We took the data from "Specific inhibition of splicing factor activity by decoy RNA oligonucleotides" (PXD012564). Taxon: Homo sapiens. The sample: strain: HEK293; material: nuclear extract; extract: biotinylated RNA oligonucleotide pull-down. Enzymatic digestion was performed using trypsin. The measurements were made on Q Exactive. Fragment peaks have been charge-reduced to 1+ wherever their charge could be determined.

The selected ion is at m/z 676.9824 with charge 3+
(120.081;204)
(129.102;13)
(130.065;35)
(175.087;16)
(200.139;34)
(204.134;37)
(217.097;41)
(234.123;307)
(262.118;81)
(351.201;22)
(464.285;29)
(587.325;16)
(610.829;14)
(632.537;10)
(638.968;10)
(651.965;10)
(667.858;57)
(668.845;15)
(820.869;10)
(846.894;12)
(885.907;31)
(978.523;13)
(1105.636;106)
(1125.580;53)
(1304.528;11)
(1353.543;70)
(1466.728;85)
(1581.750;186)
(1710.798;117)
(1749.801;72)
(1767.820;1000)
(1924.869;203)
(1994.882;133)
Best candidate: NFGEDMDDERLKDLFGK [high]
Modifications: none
Elemental formula: C87H133N23O31S
Calculated monoisotopic mass: 2027.9259 Da
Precursor error: -0.2 ppm
Intensity explained: 76%
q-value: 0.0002
Neutral mass: 2027.925 Da
Fragment matches:
(120.081;204) [imm F]
(129.102;13) [y1-H2O]
(130.065;35) [unassigned]
(175.087;16) [unassigned]
(200.139;34) [unassigned]
(204.134;37) [y2]
(217.097;41) [unassigned]
(234.123;307) [a2]
(262.118;81) [b2]
(351.201;22) [y3]
(464.285;29) [y4]
(587.325;16) [unassigned]
(610.829;14) [y10(2+)]
(632.537;10) [unassigned]
(638.968;10) [y16(3+)]
(651.965;10) [unassigned]
(667.858;57) [unassigned]
(668.845;15) [unassigned]
(820.869;10) [unassigned]
(846.894;12) [y14-H2O(2+)]
(885.907;31) [unassigned]
(978.523;13) [unassigned]
(1105.636;106) [y9]
(1125.580;53) [unassigned]
(1304.528;11) [b11-H2O]
(1353.543;70) [unassigned]
(1466.728;85) [y12]
(1581.750;186) [y13]
(1710.798;117) [y14]
(1749.801;72) [y15-H2O]
(1767.820;1000) [y15]
(1924.869;203) [unassigned]
(1994.882;133) [unassigned]